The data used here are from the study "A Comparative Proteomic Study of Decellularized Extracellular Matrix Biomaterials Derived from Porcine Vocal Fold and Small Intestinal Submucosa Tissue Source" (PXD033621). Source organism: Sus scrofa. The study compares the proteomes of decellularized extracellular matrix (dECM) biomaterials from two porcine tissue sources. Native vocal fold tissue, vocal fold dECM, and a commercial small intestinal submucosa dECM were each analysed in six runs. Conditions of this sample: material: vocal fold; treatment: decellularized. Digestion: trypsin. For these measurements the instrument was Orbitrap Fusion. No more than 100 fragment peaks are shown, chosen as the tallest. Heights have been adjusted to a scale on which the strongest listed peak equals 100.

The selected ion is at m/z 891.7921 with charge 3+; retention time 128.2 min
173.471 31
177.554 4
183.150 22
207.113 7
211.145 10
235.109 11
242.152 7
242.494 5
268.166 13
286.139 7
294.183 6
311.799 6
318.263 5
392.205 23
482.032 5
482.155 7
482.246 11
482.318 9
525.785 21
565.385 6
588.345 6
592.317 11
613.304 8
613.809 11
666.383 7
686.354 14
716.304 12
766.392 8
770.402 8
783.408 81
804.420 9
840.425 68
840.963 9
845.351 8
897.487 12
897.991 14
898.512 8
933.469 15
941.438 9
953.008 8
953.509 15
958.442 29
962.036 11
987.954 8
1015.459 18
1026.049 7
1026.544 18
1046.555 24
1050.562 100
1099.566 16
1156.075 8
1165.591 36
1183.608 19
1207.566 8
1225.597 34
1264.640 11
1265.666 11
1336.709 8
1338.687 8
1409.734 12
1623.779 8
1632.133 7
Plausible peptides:
1. FGC(cm)GPPVEIGPILAVDPLGPPTSPER (99%)
Mods: carboxymethylation on C3
Molecular formula: C121H189N29O37S
Theoretical neutral mass: 2672.3520 Da
Precursor error: +0.9 ppm
Share of listed intensity explained: 57%
Bonds covered: 13 of 25
Precursor neutral mass: 2672.354 Da
Residues whose order the peaks leave open: F1-V7, P11-I12, P21-R26
Peak assignments: 183.150: internal PI-CO | 211.145: internal PI | 268.166: internal IGP | 286.139: internal AVD | 294.183: internal PPV | 392.205: y7++ | 525.785: y10++ | 686.354: y6 | 716.304: b7 | 783.408: y7 | 840.425: y8 | 845.351: b8 | 953.509: y9 | 958.442: b9 | 1015.459: b10 | 1050.562: y10 | 1165.591: y11 | 1225.597: b12 | 1264.640: y12 | 1338.687: b13 | 1409.734: b14